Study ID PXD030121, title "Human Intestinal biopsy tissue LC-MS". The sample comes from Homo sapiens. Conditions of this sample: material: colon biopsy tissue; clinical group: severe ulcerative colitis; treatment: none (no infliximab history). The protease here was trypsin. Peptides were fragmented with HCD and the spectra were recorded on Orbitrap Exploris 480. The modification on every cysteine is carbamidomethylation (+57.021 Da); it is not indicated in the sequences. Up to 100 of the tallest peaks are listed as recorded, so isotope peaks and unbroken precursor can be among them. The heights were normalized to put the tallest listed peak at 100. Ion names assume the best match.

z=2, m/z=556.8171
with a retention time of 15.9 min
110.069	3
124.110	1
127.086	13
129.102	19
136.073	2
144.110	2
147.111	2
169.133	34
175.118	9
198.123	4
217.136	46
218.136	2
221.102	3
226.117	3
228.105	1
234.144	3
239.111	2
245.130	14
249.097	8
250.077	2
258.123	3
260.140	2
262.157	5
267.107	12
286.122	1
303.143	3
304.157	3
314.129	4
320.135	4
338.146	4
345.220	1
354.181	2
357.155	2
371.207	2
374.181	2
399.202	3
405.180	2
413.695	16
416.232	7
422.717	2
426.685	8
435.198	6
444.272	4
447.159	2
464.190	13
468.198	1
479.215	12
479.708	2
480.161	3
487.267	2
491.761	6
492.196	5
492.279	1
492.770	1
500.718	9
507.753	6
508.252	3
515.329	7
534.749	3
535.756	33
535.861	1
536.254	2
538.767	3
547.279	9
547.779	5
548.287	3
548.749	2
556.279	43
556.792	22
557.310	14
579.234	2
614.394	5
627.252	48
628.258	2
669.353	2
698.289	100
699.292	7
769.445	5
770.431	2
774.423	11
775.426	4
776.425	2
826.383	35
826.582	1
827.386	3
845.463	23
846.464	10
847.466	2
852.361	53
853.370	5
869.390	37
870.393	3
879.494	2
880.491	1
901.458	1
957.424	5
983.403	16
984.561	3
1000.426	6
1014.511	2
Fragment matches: 129.102 is y1-18, 147.111 is y1, 198.123 is b2-18, 234.144 is y2, 444.272 is y4, 669.353 is b6, 769.445 is y7, 879.494 is b8, 880.491 is b8 13C
Leading candidate: KSQPDLPISK - weak
Likely interfering peptide: EHACVVAGLR/2 at m/z 556.29, with 175.118 is y1, 267.107 is b2, 338.146 is b3, 345.220 is y3, 515.329 is y5, 614.394 is y6, 774.423 is y7, 845.463 is y8